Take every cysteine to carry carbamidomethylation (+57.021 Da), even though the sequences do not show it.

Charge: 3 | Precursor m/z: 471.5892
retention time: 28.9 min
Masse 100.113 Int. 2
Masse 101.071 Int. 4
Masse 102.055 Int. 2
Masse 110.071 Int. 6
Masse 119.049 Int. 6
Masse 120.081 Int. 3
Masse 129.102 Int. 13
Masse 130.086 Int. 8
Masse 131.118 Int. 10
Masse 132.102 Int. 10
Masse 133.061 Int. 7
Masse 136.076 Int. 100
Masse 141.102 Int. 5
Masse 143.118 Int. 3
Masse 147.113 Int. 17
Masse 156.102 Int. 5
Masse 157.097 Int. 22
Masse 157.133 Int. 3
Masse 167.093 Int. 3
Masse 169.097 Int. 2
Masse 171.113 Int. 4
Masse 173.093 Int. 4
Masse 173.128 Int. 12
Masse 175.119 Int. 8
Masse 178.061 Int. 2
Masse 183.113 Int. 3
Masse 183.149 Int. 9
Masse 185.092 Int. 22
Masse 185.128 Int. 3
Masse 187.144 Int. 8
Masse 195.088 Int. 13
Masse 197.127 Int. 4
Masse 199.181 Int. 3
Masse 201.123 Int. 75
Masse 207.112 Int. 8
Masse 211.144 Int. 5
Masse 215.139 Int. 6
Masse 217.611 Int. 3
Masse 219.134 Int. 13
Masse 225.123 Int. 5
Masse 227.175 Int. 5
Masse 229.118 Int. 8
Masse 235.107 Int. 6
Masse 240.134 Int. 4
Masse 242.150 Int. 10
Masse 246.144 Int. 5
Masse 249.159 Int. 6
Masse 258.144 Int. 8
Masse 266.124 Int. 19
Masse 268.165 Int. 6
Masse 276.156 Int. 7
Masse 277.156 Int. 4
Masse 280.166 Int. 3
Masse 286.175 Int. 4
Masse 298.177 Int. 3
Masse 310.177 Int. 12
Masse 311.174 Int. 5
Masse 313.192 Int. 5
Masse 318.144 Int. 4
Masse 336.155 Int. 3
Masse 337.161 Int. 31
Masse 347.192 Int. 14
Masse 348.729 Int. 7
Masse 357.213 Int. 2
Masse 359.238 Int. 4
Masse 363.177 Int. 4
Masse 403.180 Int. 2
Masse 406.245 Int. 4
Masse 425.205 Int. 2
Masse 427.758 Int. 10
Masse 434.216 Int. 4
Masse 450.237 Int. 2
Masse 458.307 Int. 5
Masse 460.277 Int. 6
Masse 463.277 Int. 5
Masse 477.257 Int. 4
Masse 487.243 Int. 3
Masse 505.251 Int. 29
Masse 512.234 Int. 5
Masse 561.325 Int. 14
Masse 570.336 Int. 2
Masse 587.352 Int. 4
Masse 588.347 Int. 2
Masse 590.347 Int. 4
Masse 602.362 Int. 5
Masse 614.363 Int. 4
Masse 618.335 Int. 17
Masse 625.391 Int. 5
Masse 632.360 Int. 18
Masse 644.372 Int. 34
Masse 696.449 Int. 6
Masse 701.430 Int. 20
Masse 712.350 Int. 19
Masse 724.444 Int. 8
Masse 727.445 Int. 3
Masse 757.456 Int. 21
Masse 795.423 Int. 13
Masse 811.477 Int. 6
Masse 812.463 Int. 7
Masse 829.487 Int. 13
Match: GHAAPAIYATLAEK
Posterior probability: 0.99
PTMs: none
Molecular formula: C64H101N17O19
Calculated monoisotopic mass: 1411.7460 Da
Explained intensity: 40%
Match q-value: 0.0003
Order taken from the database: G1-H2
Annotation: E immonium at 102.055 | H immonium at 110.071 | y1-H2O at 129.102 | y1-NH3 at 130.086 | Y immonium at 136.076 | y1 at 147.113 | a2 at 167.093 | b2 at 195.088 | b5++ at 217.611 | int AAP at 240.134 | y2-H2O at 258.144 | b3 at 266.124 | int ATL-H2O at 268.165 | y2 at 276.156 | int ATL at 286.175 | int YAT-H2O at 318.144 | int YAT at 336.155 | b4 at 337.161 | y3 at 347.192 | int ATLA at 357.213 | b5 at 434.216 | y4 at 460.277 | a6 at 477.257 | b6-H2O at 487.243 | b6 at 505.251 | y5 at 561.325 | b7 at 618.335 | y6 at 632.360 | y7 at 795.423

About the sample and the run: Protein digestion was performed with trypsin. Fragment spectra were generated by HCD and measured on Q Exactive HF.